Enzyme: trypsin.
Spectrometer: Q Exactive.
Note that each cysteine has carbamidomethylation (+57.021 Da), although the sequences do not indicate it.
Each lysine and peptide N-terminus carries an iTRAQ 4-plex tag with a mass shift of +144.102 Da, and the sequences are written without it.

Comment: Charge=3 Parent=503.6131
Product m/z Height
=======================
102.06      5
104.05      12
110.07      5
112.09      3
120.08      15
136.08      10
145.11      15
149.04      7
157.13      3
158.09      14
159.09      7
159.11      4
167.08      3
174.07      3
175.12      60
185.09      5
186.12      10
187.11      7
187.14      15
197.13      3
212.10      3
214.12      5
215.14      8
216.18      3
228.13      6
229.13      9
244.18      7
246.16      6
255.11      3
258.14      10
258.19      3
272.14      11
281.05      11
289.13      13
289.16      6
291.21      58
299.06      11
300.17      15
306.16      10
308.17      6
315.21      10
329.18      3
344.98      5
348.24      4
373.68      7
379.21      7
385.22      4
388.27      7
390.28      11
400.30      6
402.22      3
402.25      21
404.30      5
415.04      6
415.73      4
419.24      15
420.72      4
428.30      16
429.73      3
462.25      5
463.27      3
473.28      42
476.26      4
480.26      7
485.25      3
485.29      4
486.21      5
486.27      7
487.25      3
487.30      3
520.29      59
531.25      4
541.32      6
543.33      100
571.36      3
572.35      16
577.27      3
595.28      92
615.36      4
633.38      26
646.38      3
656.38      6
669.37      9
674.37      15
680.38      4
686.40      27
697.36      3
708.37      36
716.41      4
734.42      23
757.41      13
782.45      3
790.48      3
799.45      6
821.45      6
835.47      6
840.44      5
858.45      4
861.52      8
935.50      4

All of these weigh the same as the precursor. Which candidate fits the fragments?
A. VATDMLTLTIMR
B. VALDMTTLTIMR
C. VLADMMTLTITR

Best fit: B
In terms of matched b and y ions, the counts are 8 for A, 12 for B and 6 for C.

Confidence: 99%
Assigned peaks: 543.33 is b4, 175.12 is y1, 520.29 is y4, 633.38 is y5, 734.42 is y6, 428.30 is b3, 419.24 is y3, 145.11 is tag ion, 674.37 is b5, 158.09 is y1-NH3, 757.41 is b6-H2O, 289.13 is y2-NH3, 104.05 is imm(M), 315.21 is b2, 306.16 is y2, 244.18 is b1, 835.47 is y7, 400.30 is a3, 858.45 is b7-H2O, 615.36 is y5-H2O, 716.41 is y6-H2O, 402.22 is y3-NH3, 216.18 is a1, 112.09 is imm(R-NH3)